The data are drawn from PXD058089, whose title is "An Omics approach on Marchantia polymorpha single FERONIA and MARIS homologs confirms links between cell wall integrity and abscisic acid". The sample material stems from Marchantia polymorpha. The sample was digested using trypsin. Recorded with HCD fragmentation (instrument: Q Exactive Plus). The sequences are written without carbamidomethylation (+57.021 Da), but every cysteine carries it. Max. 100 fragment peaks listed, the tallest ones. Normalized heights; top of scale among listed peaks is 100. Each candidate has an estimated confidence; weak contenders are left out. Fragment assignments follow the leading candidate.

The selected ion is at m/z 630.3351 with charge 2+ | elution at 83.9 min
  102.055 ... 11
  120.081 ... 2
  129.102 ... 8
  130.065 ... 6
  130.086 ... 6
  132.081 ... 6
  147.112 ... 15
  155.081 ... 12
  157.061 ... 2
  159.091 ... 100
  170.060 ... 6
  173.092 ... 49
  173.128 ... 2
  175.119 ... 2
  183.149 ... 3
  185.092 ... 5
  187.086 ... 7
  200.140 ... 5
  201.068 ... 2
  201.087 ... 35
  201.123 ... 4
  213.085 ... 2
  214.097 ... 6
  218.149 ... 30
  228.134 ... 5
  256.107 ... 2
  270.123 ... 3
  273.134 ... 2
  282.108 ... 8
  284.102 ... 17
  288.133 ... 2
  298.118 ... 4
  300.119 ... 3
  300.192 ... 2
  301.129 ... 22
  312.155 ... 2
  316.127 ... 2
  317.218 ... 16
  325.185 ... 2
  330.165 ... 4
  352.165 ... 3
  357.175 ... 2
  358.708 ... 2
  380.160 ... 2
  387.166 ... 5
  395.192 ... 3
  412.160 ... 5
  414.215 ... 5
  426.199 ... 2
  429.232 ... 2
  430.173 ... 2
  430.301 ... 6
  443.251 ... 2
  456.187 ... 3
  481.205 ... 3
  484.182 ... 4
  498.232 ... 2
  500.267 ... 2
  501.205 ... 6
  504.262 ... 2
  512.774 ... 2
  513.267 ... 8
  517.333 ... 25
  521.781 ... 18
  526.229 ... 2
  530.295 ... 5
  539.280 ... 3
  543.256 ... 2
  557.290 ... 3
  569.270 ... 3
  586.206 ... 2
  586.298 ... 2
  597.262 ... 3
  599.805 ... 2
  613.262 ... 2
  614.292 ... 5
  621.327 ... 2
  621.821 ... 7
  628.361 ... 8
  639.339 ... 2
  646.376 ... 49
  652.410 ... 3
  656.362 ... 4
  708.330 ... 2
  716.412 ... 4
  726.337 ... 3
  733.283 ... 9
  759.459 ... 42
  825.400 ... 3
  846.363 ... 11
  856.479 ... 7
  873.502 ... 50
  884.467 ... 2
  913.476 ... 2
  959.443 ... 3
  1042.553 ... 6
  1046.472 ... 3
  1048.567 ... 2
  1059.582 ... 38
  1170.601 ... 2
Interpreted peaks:
- y1 +K, 147.112
- y2 +A, 218.149
- y3 +V, 317.218
- y4 +L, 430.301
- y5 +S, 517.333
- y6 +E, 646.376
- y7 +L, 759.459
- y8 +N, 873.502
- y9 +W, 1059.582
- y9(2+), 530.295
- b2 +AE, 201.087
- b3 +W, 387.166
- b4 +N, 501.205
- b5 +L, 614.292
- y1-18, 129.102
- y1-17, 130.086
- y2-18, 200.140
- y2-17, 201.123
- y3-17, 300.192
- y6-18, 628.361
- y8-17, 856.479
- y9-17, 1042.553
- y9-17(2+), 521.781
- y10-17(2+), 586.298
- b4-17, 484.182
- b5-17, 597.262
- a2, 173.092
- precursor-18(2+), 621.327
- precursor-17(2+), 621.821
- internal NL, 228.134
- internal WN-28, 273.134
- internal EW-28, 288.133
- internal EW-18, 298.118
- internal WN, 301.129
- internal LES-18, 312.155
- internal EW, 316.127
- internal LES, 330.165
- internal NLE, 357.175
- internal EWN-18, 412.160
- internal WNL, 414.215
- internal ESLV, 429.232
- internal EWN, 430.173
- internal LESL, 443.251
- internal EWNL, 543.256
- E immonium, 102.055
- W immonium, 159.091
First choice: AEWNLESLVAK
Conf.: very strong
Intensity explained: 76%
Bond coverage: 9 of 10
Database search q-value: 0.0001
Source protein: Protein translocase subunit SecA (Mp_5g09750, A0AAF6BGP6)
Location: 876-886
Protein's organism: Marchantia polymorpha
Neutral mass: 1258.656 Da
Order not shown by the fragments: A1-E2